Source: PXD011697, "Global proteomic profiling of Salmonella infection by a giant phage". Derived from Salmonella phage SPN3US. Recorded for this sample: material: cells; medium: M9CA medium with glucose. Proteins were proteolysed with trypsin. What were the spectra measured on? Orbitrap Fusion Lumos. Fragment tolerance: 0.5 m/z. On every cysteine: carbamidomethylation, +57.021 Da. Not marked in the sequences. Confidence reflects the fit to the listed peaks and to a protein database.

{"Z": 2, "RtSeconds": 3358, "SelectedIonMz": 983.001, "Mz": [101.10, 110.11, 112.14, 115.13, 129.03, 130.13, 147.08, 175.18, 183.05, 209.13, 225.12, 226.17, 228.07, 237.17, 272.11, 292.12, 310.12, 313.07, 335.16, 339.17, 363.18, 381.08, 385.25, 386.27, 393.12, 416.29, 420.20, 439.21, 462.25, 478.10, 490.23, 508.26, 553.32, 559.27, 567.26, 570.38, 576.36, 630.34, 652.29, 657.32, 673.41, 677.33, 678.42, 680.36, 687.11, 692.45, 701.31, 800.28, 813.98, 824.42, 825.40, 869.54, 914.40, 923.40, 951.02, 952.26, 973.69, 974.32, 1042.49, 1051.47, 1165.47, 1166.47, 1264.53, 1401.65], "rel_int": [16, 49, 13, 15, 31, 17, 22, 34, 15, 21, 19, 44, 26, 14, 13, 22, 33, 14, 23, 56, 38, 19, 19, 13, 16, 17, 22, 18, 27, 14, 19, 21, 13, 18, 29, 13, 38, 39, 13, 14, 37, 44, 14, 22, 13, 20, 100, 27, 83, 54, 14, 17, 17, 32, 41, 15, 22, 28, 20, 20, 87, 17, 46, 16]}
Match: (pyro)-QVQPQHVNQVFTGVGTSR [very high]
Elemental formula: C85H133N27O27 | Theoretical neutral mass: 1963.9864 Da | Matched intensity: 56% | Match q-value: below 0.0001 | Precursor neutral mass: 1963.987 Da
Fragment assignments: 175.18: y1; 363.18: y3; 420.20: y4; 576.36: y6; 677.33: y7; 824.42: y8; 923.40: y9; 462.25: y9²⁺; 1051.47: y10; 1165.47: y11; 1264.53: y12; 1401.65: y13; 813.98: y15²⁺; 112.14: b1; 339.17: b3; 701.31: b6; 800.28: b7; 914.40: b8; 1042.49: b9; 559.27: y6-NH3; 183.05: a2; 673.41: a6; 974.32: precursor-H2O²⁺; 110.11: immonium H; 678.42: y7+i; 825.40: y8+i; 1166.47: y11+i